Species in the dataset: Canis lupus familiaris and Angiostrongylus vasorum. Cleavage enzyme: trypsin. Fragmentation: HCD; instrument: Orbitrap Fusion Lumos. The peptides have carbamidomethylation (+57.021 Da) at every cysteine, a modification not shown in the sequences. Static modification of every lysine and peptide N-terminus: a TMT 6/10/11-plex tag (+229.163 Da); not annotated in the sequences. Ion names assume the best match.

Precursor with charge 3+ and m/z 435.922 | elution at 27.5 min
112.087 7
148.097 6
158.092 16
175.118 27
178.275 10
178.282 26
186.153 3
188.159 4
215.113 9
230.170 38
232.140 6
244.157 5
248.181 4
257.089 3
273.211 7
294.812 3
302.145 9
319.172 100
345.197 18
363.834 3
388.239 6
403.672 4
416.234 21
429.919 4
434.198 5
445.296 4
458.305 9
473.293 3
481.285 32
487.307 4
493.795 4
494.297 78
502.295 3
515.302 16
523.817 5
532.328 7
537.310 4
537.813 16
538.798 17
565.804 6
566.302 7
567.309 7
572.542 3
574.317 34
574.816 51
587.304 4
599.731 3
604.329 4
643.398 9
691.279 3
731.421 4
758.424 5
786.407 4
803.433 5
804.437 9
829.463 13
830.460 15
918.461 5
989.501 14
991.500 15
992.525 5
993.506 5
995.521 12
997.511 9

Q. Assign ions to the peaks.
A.
175.118: y1
232.140: y2
319.172: y3
434.198: y4
481.285: y7++
345.197: b1
416.234: b2
515.302: b3
494.297: b5++
537.813: b6++
158.092: y1-NH3
215.113: y2-NH3
302.145: y3-NH3
388.239: a2
487.307: a3
429.919: precursor-H2O+++
445.296: int. KD-CO
473.293: int. KD
643.398: int. AVKD
112.087: imm(R-NH3)
230.170: tag ion

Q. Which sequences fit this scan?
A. DAVKDSGR 0.99

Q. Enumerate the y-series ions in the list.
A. y1, y2, y3, y4 and y7.